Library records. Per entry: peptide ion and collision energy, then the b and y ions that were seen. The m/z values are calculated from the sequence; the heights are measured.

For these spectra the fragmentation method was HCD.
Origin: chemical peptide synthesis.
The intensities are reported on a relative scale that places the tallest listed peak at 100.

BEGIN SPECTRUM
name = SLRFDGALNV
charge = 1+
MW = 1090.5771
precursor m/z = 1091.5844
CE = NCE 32
│ m/z │ abundance │ ion │
│ 201.123 │ 4 │ b2 │
│ 345.213 │ 2 │ y3 │
│ 357.224 │ 13 │ b3 │
│ 504.293 │ 3 │ b4 │
│ 619.320 │ 100 │ b5 │
│ 676.341 │ 3 │ b6 │
│ 747.378 │ 3 │ b7 │
│ 860.462 │ 5 │ b8 │
│ 891.468 │ 3 │ y8 │
│ 974.505 │ 12 │ b9 │
END SPECTRUM

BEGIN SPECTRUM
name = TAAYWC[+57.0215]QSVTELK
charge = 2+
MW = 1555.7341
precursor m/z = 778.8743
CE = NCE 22
│ m/z │ abundance │ ion │
│ 147.113 │ 16 │ y1 │
│ 173.092 │ 28 │ b2 │
│ 244.129 │ 60 │ b3 │
│ 260.197 │ 19 │ y2 │
│ 389.239 │ 13 │ y3 │
│ 407.193 │ 41 │ b4 │
│ 490.287 │ 30 │ y4 │
│ 575.782 │ 26 │ y9++ │
│ 589.356 │ 6 │ y5 │
│ 593.272 │ 28 │ b5 │
│ 657.313 │ 54 │ y10++ │
│ 676.388 │ 23 │ y6 │
│ 692.832 │ 69 │ y11++ │
│ 728.350 │ 5 │ y12++ │
│ 753.302 │ 10 │ b6 │
│ 804.446 │ 27 │ y7 │
│ 881.361 │ 7 │ b7 │
│ 964.477 │ 91 │ y8 │
│ 968.393 │ 3 │ b8 │
│ 1067.462 │ 9 │ b9 │
│ 1150.556 │ 100 │ y9 │
│ 1168.509 │ 4 │ b10 │
│ 1297.552 │ 5 │ b11 │
│ 1313.620 │ 28 │ y10 │
│ 1384.657 │ 13 │ y11 │
│ 1410.636 │ 6 │ b12 │
END SPECTRUM

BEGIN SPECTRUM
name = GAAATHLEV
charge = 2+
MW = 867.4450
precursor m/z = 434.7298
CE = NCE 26
│ m/z │ abundance │ ion │
│ 118.086 │ 29 │ y1 │
│ 129.066 │ 71 │ b2 │
│ 200.103 │ 36 │ b3 │
│ 247.129 │ 2 │ y2 │
│ 271.140 │ 6 │ b4 │
│ 311.669 │ 1 │ b7++ │
│ 360.213 │ 3 │ y3 │
│ 370.701 │ 10 │ y7++ │
│ 372.188 │ 1 │ b5 │
│ 406.219 │ 3 │ y8++ │
│ 497.272 │ 19 │ y4 │
│ 509.247 │ 5 │ b6 │
│ 598.320 │ 41 │ y5 │
│ 622.331 │ 10 │ b7 │
│ 669.357 │ 55 │ y6 │
│ 740.394 │ 100 │ y7 │
│ 751.373 │ 30 │ b8 │
END SPECTRUM

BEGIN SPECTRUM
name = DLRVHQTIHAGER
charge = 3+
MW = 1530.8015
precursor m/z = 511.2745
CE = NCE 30
│ m/z │ abundance │ ion │
│ 175.119 │ 13 │ y1 │
│ 181.095 │ 2 │ y3++ │
│ 285.143 │ 57 │ y5++ │
│ 311.177 │ 2 │ b5++ │
│ 341.685 │ 7 │ y6++ │
│ 361.183 │ 17 │ y3 │
│ 375.206 │ 40 │ b6++ │
│ 392.209 │ 3 │ y7++ │
│ 425.730 │ 42 │ b7++ │
│ 432.220 │ 57 │ y4 │
│ 456.238 │ 9 │ y8++ │
│ 482.272 │ 8 │ b8++ │
│ 524.768 │ 4 │ y9++ │
│ 550.802 │ 18 │ b9++ │
│ 569.279 │ 100 │ y5 │
│ 574.302 │ 3 │ y10++ │
│ 586.320 │ 7 │ b10++ │
│ 621.347 │ 34 │ b5 │
│ 679.352 │ 3 │ b12++ │
│ 682.363 │ 26 │ y6 │
│ 749.405 │ 4 │ b6 │
│ 783.411 │ 26 │ y7 │
│ 850.453 │ 4 │ b7 │
│ 911.469 │ 3 │ y8 │
│ 963.537 │ 23 │ b8 │
END SPECTRUM

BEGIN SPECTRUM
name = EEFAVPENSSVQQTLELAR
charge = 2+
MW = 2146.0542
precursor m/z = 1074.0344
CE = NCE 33
│ m/z │ abundance │ ion │
│ 175.119 │ 8 │ y1 │
│ 246.156 │ 6 │ y2 │
│ 259.092 │ 34 │ b2 │
│ 359.240 │ 12 │ y3 │
│ 406.161 │ 51 │ b3 │
│ 477.198 │ 47 │ b4 │
│ 488.283 │ 9 │ y4 │
│ 576.266 │ 8 │ b5 │
│ 601.367 │ 6 │ y5 │
│ 702.414 │ 10 │ y6 │
│ 786.405 │ 24 │ y14++ │
│ 830.473 │ 10 │ y7 │
│ 835.939 │ 3 │ y15++ │
│ 958.532 │ 20 │ y8 │
│ 1057.600 │ 8 │ y9 │
│ 1144.632 │ 11 │ y10 │
│ 1231.664 │ 10 │ y11 │
│ 1345.707 │ 11 │ y12 │
│ 1474.750 │ 4 │ y13 │
│ 1571.802 │ 100 │ y14 │
│ 1670.871 │ 3 │ y15 │
END SPECTRUM

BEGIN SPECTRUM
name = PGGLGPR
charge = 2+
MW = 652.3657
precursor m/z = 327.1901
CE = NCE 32
│ m/z │ abundance │ ion │
│ 155.081 │ 9 │ b2 │
│ 175.119 │ 34 │ y1 │
│ 212.103 │ 8 │ b3 │
│ 272.172 │ 5 │ y2 │
│ 278.664 │ 4 │ y6++ │
│ 329.193 │ 10 │ y3 │
│ 442.277 │ 4 │ y4 │
│ 499.299 │ 20 │ y5 │
│ 556.320 │ 100 │ y6 │
END SPECTRUM

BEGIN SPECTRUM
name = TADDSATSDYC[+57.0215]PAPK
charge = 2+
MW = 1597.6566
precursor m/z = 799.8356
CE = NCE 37
│ m/z │ abundance │ ion │
│ 147.113 │ 9 │ y1 │
│ 173.092 │ 50 │ b2 │
│ 244.166 │ 100 │ y2 │
│ 288.119 │ 20 │ b3 │
│ 315.203 │ 12 │ y3 │
│ 403.146 │ 9 │ b4 │
│ 412.255 │ 95 │ y4 │
│ 490.178 │ 6 │ b5 │
│ 555.250 │ 6 │ y10++ │
│ 561.215 │ 2 │ b6 │
│ 572.286 │ 24 │ y5 │
│ 735.349 │ 31 │ y6 │
│ 850.376 │ 13 │ y7 │
│ 937.408 │ 33 │ y8 │
│ 1038.456 │ 34 │ y9 │
│ 1109.493 │ 17 │ y10 │
│ 1196.525 │ 9 │ y11 │
│ 1311.552 │ 8 │ y12 │
│ 1426.579 │ 8 │ y13 │
END SPECTRUM

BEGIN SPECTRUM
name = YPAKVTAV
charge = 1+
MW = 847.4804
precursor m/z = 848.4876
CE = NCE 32
│ m/z │ abundance │ ion │
│ 261.123 │ 39 │ b2 │
│ 290.171 │ 2 │ y3 │
│ 332.160 │ 37 │ b3 │
│ 389.239 │ 2 │ y4 │
│ 460.255 │ 74 │ b4 │
│ 517.334 │ 25 │ y5 │
│ 559.324 │ 100 │ b5 │
│ 588.372 │ 5 │ y6 │
│ 660.372 │ 38 │ b6 │
│ 685.424 │ 15 │ y7 │
│ 731.409 │ 47 │ b7 │
END SPECTRUM

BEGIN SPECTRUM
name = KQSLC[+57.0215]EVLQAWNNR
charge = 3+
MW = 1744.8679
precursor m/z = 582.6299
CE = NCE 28
│ m/z │ abundance │ ion │
│ 175.119 │ 2 │ y1 │
│ 289.162 │ 7 │ y2 │
│ 295.146 │ 6 │ y4++ │
│ 309.157 │ 2 │ b5++ │
│ 330.664 │ 4 │ y5++ │
│ 373.679 │ 11 │ b6++ │
│ 394.694 │ 5 │ y6++ │
│ 403.205 │ 25 │ y3 │
│ 423.213 │ 12 │ b7++ │
│ 451.236 │ 7 │ y7++ │
│ 457.277 │ 8 │ b4 │
│ 479.755 │ 13 │ b8++ │
│ 543.784 │ 4 │ b9++ │
│ 579.303 │ 7 │ b10++ │
│ 589.284 │ 69 │ y4 │
│ 617.308 │ 8 │ b5 │
│ 660.321 │ 100 │ y5 │
│ 746.350 │ 54 │ b6 │
│ 788.380 │ 81 │ y6 │
│ 845.419 │ 80 │ b7 │
│ 901.464 │ 33 │ y7 │
│ 958.503 │ 24 │ b8 │
│ 1086.561 │ 3 │ b9 │
│ 1157.598 │ 5 │ b10 │
END SPECTRUM